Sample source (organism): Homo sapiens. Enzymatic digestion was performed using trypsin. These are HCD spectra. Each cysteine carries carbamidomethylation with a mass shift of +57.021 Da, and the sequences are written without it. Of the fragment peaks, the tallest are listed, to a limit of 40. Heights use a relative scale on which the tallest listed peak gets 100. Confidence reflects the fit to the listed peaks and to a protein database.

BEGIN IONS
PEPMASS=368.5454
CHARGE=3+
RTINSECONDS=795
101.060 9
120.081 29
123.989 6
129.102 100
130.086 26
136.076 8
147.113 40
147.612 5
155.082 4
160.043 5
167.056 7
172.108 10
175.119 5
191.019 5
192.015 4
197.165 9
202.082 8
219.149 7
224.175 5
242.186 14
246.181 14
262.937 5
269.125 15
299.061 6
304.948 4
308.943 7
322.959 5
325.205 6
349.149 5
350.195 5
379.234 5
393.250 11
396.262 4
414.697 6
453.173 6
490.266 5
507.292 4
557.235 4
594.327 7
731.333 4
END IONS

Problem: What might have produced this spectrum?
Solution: KIPGNSNFVK
Confidence: 99%
Could also be: none

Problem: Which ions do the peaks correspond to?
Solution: 147.11: y1, 246.18: y2, 393.25: y3, 507.29: y4, 594.33: y5, 242.19: b2, 396.26: b4, 129.10: y1-H2O, 130.09: y1-NH3, 490.27: y4-NH3, 224.18: b2-H2O, 379.23: b4-NH3, 269.13: internal PGN, 349.15: internal SNF, 120.08: immonium F